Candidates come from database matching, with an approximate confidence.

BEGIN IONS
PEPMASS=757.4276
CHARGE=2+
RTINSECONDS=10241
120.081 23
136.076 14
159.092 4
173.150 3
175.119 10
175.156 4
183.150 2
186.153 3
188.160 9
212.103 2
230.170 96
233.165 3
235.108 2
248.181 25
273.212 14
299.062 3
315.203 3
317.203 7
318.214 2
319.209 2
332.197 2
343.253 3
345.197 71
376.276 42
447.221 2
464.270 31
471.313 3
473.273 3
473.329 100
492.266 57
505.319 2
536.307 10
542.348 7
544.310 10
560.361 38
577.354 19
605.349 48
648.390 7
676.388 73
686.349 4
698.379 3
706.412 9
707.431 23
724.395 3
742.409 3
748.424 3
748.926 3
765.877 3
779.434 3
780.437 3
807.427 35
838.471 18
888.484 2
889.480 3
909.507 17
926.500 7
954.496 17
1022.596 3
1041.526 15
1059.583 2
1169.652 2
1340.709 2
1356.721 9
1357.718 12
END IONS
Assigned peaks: y1+ 376.28, y2+ 473.33, y3+ 560.36, y4+ 707.43, y5+ 838.47, y6+ 909.51, y7+ 1022.60, y8+ 1169.65, b1+ 345.20, b2+ 492.27, b3+ 605.35, b4+ 676.39, b5+ 807.43, b6+ 954.50, b7+ 1041.53, y3-H2O+ 542.35, a1+ 317.20, a2+ 464.27, a3+ 577.35, a4+ 648.39, a5+ 779.43, a6+ 926.50, p-H2O++ 748.42, int FS 235.11, int FLA 332.20, imm. F 120.08, cleaved tag 230.17, p-H2O++ isotope 748.93
Potential peptides: {"(tmt)-DFLAMFSPK(tmt)": "secure"}
Modified residues: a TMT 6/10/11-plex tag on the N-terminus and a TMT 6/10/11-plex tag on K9
Molecular formula: C66[13C]8H114N12[15N]2O17S
Precursor error: -0.6 ppm
Share of listed intensity explained: 80%
From protein: Leupaxin (LPXN, O60711)
Position in protein: 261-269
Protein's organism: Homo sapiens
Measured neutral mass: 1512.841 Da
Stretches of unproven order: none

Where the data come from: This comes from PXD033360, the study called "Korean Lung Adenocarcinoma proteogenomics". The biological source of the sample is Homo sapiens. Conditions of this sample: material: lung tissue; clinical group: never-smoker lung adenocarcinoma without EGFR or ALK alteration; extract: tryptic peptides, high-pH reversed-phase fraction, global proteome; fraction: 5. Peptides were generated by digestion with trypsin. Note that the data were acquired on Q Exactive with HCD fragmentation.